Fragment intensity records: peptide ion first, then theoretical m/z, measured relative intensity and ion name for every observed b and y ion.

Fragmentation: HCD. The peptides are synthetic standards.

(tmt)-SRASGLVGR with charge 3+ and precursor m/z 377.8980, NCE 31
* 166.108 ... 4 = y3 2+
* 175.119 ... 61 = y1
* 232.140 ... 39 = y2
* 237.155 ... 32 = b2 2+
* 272.674 ... 11 = b3 2+
* 317.202 ... 7 = b1
* 331.209 ... 100 = y3
* 344.701 ... 25 = b5 2+
* 401.243 ... 64 = b6 2+
* 444.293 ... 39 = y4
* 450.777 ... 39 = b7 2+
* 473.303 ... 4 = b2
* 479.288 ... 43 = b8 2+
* 501.314 ... 82 = y5
* 588.346 ... 57 = y6
* 659.383 ... 43 = y7
* 688.394 ... 7 = b5
* 801.478 ... 21 = b6

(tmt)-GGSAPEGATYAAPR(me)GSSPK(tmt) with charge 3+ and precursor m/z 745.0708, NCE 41
* 287.192 ... 20 = b1
* 344.213 ... 19 = b2
* 376.276 ... 15 = y1
* 431.245 ... 67 = b3
* 473.328 ... 60 = y2
* 486.295 ... 8 = y7 2+
* 502.282 ... 100 = b4
* 521.814 ... 4 = y8 2+
* 557.333 ... 3 = y9 2+
* 560.361 ... 13 = y3
* 599.335 ... 3 = b5
* 638.864 ... 3 = y10 2+
* 647.393 ... 13 = y4
* 689.388 ... 3 = y11 2+
* 704.414 ... 42 = y5
* 728.378 ... 28 = b6
* 753.417 ... 17 = y13 2+
* 765.399 ... 3 = b14 2+
* 785.399 ... 25 = b7
* 817.939 ... 2 = y14 2+
* 856.436 ... 24 = b8
* 866.465 ... 30 = y15 2+
* 880.942 ... 2 = b17 2+
* 901.984 ... 8 = y16 2+
* 929.468 ... 3 = b18 2+
* 945.500 ... 3 = y17 2+
* 957.484 ... 27 = b9
* 971.584 ... 6 = y7
* 974.010 ... 3 = y18 2+
* 1042.621 ... 4 = y8
* 1113.658 ... 5 = y9
* 1120.547 ... 11 = b10
* 1191.584 ... 12 = b11
* 1262.621 ... 11 = b12
* 1377.769 ... 3 = y11
* 1448.806 ... 3 = y12
* 1731.923 ... 7 = y15

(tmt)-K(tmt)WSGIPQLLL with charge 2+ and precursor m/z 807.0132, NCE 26
* 245.186 ... 3 = y2
* 515.826 ... 18 = b5 2+
* 564.352 ... 2 = b6 2+
* 583.381 ... 25 = y5
* 587.428 ... 2 = b1
* 628.382 ... 45 = b7 2+
* 684.924 ... 100 = b8 2+
* 741.466 ... 88 = b9 2+
* 773.507 ... 1 = b2
* 860.539 ... 1 = b3
* 917.561 ... 2 = b4
* 1030.645 ... 27 = b5
* 1255.756 ... 2 = b7
* 1368.840 ... 1 = b8

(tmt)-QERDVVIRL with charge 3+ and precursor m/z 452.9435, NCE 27
* 132.102 ... 10 = y1
* 250.681 ... 5 = y4 2+
* 288.203 ... 7 = y2
* 322.190 ... 42 = b3 2+
* 358.229 ... 14 = b1
* 379.703 ... 100 = b4 2+
* 401.287 ... 35 = y3
* 429.238 ... 21 = b5 2+
* 435.780 ... 54 = y7 2+
* 478.772 ... 74 = b6 2+
* 487.271 ... 39 = b2
* 500.355 ... 49 = y4
* 535.314 ... 44 = b7 2+
* 599.424 ... 38 = y5
* 714.451 ... 21 = y6

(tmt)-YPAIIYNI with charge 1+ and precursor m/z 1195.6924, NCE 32
* 246.145 ... 4 = y2
* 393.234 ... 94 = b1
* 409.208 ... 3 = y3
* 490.286 ... 9 = b2
* 522.292 ... 2 = y4
* 561.323 ... 66 = b3
* 674.407 ... 100 = b4
* 787.492 ... 61 = b5
* 803.466 ... 9 = y7
* 950.555 ... 19 = b6
* 1064.598 ... 13 = b7

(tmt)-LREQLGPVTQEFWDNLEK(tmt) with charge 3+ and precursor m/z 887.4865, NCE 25
* 343.254 ... 4 = b1
* 366.726 ... 3 = y4 2+
* 376.276 ... 37 = y1
* 435.274 ... 5 = b5 2+
* 505.318 ... 56 = y2
* 512.311 ... 4 = b7 2+
* 517.279 ... 12 = y6 2+
* 561.845 ... 24 = b8 2+
* 590.814 ... 9 = y7 2+
* 612.369 ... 19 = b9 2+
* 618.402 ... 21 = y3
* 676.398 ... 31 = b10 2+
* 719.364 ... 3 = y9 2+
* 732.445 ... 61 = y4
* 740.920 ... 100 = b11 2+
* 756.457 ... 3 = b4
* 769.888 ... 6 = y10 2+
* 814.454 ... 95 = b12 2+
* 847.472 ... 62 = y5
* 867.949 ... 8 = y12 2+
* 869.541 ... 6 = b5
* 896.459 ... 6 = y13 2+
* 907.494 ... 47 = b13 2+
* 926.562 ... 6 = b6
* 965.007 ... 75 = b14 2+
* 1022.029 ... 21 = b15 2+
* 1033.552 ... 36 = y6
* 1078.571 ... 31 = b16 2+
* 1122.683 ... 7 = b8
* 1143.092 ... 14 = b17 2+
* 1180.620 ... 16 = y7
* 1309.663 ... 5 = y8

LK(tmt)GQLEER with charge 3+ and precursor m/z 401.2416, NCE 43
* 175.119 ... 100 = y1
* 304.162 ... 81 = y2
* 433.204 ... 37 = y3
* 471.349 ... 23 = b2
* 528.371 ... 6 = b3
* 544.817 ... 7 = y7 2+
* 546.288 ... 37 = y4
* 656.429 ... 6 = b4
* 731.368 ... 13 = y6

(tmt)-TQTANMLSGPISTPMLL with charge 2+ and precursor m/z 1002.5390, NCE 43
* 245.186 ... 13 = y2
* 331.218 ... 14 = b1
* 459.276 ... 24 = b2
* 473.279 ... 10 = y4
* 560.324 ... 25 = b3
* 631.361 ... 37 = b4
* 745.404 ... 100 = b5
* 876.445 ... 75 = b6
* 989.529 ... 35 = b7
* 1076.561 ... 21 = b8
* 1133.582 ... 26 = b9
* 1230.635 ... 3 = b10
* 1343.719 ... 3 = b11

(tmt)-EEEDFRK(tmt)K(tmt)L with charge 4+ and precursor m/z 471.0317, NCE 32
* 359.213 ... 1 = b1
* 383.934 ... 100 = y5 3+
* 422.276 ... 2 = y6 3+
* 423.812 ... 3 = y3 2+
* 465.290 ... 2 = y7 3+
* 488.255 ... 2 = b2
* 489.360 ... 1 = y2
* 617.298 ... 2 = b3
* 732.325 ... 25 = b4

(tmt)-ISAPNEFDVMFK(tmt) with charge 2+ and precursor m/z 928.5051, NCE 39
* 343.254 ... 76 = b1
* 376.276 ... 57 = y1
* 430.286 ... 100 = b2
* 501.323 ... 68 = b3
* 523.344 ... 46 = y2
* 598.376 ... 3 = b4
* 654.385 ... 34 = y3
* 678.347 ... 1 = y9 2+
* 712.419 ... 7 = b5
* 753.453 ... 34 = y4
* 841.462 ... 12 = b6
* 868.480 ... 11 = y5
* 988.530 ... 4 = b7
* 1015.548 ... 11 = y6
* 1103.557 ... 29 = b8
* 1144.591 ... 4 = y7
* 1202.625 ... 8 = b9
* 1258.634 ... 4 = y8
* 1333.666 ... 6 = b10
* 1355.687 ... 22 = y9
* 1426.724 ... 4 = y10
* 1480.734 ... 2 = b11
* 1513.756 ... 7 = y11

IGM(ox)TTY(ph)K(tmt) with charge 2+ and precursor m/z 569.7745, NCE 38
* 171.113 ... 27 = b2
* 318.148 ... 29 = b3
* 376.276 ... 76 = y1
* 411.204 ... 31 = y4 2+
* 619.305 ... 100 = y2
* 720.353 ... 98 = y3
* 821.401 ... 93 = y4

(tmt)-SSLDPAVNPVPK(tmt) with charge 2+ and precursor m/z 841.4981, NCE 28
* 317.202 ... 4 = b1
* 376.276 ... 2 = y1
* 404.234 ... 4 = b2
* 473.328 ... 100 = y2
* 517.318 ... 7 = b3
* 525.829 ... 2 = y8 2+
* 572.397 ... 2 = y3
* 632.345 ... 94 = b4
* 669.450 ... 24 = y4
* 729.398 ... 2 = b5
* 783.493 ... 15 = y5
* 800.435 ... 11 = b6
* 882.561 ... 3 = y6
* 899.504 ... 16 = b7
* 1013.547 ... 18 = b8
* 1050.651 ... 34 = y8
* 1110.599 ... 3 = b9
* 1165.678 ... 2 = y9
* 1209.668 ... 17 = b10

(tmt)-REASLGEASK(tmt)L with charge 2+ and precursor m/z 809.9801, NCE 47
* 132.102 ... 10 = y1
* 386.271 ... 100 = b1
* 473.792 ... 25 = y7 2+
* 489.360 ... 42 = y2
* 515.314 ... 37 = b2
* 517.308 ... 21 = y8 2+
* 522.288 ... 14 = b8 2+
* 576.392 ... 37 = y3
* 586.351 ... 18 = b3
* 647.429 ... 46 = y4
* 673.383 ... 28 = b4
* 744.433 ... 20 = b10 2+
* 786.467 ... 20 = b5
* 833.493 ... 38 = y6
* 946.577 ... 13 = y7
* 972.531 ... 45 = b7
* 1033.609 ... 21 = y8
* 1130.600 ... 29 = b9

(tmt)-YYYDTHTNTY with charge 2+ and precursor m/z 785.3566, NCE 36
* 182.081 ... 3 = y1
* 283.129 ... 5 = y2
* 393.234 ... 20 = b1
* 536.750 ... 10 = b6 2+
* 556.297 ... 23 = b2
* 587.274 ... 10 = b7 2+
* 635.278 ... 8 = y5
* 644.296 ... 4 = b8 2+
* 694.820 ... 1 = b9 2+
* 719.360 ... 12 = b3
* 834.387 ... 100 = b4
* 935.435 ... 50 = b5
* 1072.494 ... 3 = b6